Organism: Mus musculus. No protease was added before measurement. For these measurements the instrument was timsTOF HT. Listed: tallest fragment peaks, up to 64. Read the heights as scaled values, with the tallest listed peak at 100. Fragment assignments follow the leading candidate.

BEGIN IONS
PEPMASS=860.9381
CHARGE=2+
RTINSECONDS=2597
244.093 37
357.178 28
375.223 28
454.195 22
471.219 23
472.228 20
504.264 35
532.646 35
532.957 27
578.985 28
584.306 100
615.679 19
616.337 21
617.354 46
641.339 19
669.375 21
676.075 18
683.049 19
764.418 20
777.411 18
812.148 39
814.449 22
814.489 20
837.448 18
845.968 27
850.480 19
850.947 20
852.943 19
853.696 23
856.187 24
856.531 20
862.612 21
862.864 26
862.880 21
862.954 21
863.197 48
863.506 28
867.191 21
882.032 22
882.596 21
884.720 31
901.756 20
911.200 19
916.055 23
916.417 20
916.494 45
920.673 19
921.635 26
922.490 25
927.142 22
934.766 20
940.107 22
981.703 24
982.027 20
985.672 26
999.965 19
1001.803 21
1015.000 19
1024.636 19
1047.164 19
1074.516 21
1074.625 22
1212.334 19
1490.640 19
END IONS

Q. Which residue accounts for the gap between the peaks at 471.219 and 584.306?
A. The gap is 113.087, which matches leucine or isoleucine (L/I), residue mass 113.084.

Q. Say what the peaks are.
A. 375.223 is y3 +KDL | 504.264 is y4 +E | 617.354 is y5 +I | 764.418 is y6 +F | 244.093 is b2 +DQ | 357.178 is b3 +I | 471.219 is b4 +N | 584.306 is b5 +I | 454.195 is b4-17

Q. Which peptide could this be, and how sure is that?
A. {"DQINIGNAMFIEKDL": 0.99}

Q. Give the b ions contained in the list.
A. b2, b3, b4 and b5.

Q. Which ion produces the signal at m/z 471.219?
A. Peak m/z 471.219 -> b4: the first 4 residues (DQIN), charge 1+.